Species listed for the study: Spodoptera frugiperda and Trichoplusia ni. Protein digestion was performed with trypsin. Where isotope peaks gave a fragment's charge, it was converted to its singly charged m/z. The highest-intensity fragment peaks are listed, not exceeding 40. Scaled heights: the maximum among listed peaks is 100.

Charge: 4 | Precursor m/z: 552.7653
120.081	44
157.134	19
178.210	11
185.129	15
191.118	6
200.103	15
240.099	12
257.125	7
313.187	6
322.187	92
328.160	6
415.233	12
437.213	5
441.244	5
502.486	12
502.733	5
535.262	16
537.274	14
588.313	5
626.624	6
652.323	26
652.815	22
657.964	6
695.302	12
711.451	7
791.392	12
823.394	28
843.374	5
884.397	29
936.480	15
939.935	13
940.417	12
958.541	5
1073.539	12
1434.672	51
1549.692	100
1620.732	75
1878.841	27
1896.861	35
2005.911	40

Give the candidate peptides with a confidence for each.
{"IAQQFADMTEHLKEEDFR": 0.99}

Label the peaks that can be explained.
120.081 imm(F), 157.134 a2+, 185.129 b2+, 200.103 int AQ, 257.125 int QQ, 313.187 b3+, 322.187 y2+, 328.160 int AQQ, 437.213 y3+, 441.244 b4+, 537.274 y8++, 588.313 b5+, 652.323 y10++, 695.302 y5+, 823.394 y6+, 884.397 y14++, 936.480 y7+, 1073.539 y8+, 1434.672 y11+, 1549.692 y12+, 1620.732 y13+, 1878.841 y15-NH3+, 2005.911 y16-H2O+

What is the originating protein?
RNA-binding protein 7 (LOC113497765, A0A7E5VY63, Trichoplusia ni), residues 109 to 126.

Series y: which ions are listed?
y2, y3, y5, y6, y7, y8, y10, y11, y12, y13 and y14.

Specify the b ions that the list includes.
b2, b3, b4 and b5.

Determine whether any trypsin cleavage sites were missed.
Yes: after K13 (1 in all).